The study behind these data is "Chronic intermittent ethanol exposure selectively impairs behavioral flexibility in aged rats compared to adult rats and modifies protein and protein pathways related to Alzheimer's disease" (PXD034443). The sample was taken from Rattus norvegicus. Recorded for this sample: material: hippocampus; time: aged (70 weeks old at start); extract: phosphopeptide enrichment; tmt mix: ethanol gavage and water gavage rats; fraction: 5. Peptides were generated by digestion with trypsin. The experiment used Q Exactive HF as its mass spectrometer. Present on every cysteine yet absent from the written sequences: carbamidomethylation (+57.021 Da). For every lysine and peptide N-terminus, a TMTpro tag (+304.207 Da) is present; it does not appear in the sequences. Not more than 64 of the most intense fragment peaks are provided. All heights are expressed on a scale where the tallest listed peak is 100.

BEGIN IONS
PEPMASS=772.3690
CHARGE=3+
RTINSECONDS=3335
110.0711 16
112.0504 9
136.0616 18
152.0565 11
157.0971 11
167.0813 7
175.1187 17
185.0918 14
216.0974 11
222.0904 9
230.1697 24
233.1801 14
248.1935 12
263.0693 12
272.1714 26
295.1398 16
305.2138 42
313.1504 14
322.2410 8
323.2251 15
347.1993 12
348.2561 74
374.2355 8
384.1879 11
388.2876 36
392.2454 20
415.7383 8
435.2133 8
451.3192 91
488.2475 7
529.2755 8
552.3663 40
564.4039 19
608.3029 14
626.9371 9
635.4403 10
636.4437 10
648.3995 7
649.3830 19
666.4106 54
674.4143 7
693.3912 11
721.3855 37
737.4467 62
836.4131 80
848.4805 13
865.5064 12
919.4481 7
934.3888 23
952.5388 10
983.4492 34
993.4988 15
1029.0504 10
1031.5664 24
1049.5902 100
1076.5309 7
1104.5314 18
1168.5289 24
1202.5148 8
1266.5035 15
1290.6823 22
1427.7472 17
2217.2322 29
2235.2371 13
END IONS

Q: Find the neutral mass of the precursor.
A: Taking the proton mass 1.00728 off the m/z and then multiplying by 3 gives 2314.085 Da.

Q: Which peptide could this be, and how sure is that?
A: SM[Oxidation]S[Phospho]LDM[Oxidation]GQPSQANTK 95%

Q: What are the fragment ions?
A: y1 451.3192, y2 552.3663, y3 666.4106, y4 737.4467, y5 865.5064, y6 952.5388, y7 1049.5902, b1 392.2454, b5 934.3888, b8 1266.5035, y3-18 648.3995, y3-17 649.3830, y5-17 848.4805, b3-98 608.3029, b4-98 721.3855, b5-98 836.4131, b6-98 983.4492, b8-98 1168.5289, b8-64 1202.5148, int. PS-28 157.0971, int. PS-18 167.0813, int. PS 185.0918, int. SQ 216.0974, int. DM[Oxidation] 263.0693, int. QPS-18 295.1398, int. QPS 313.1504, int. PSQA 384.1879, tag ion 305.2138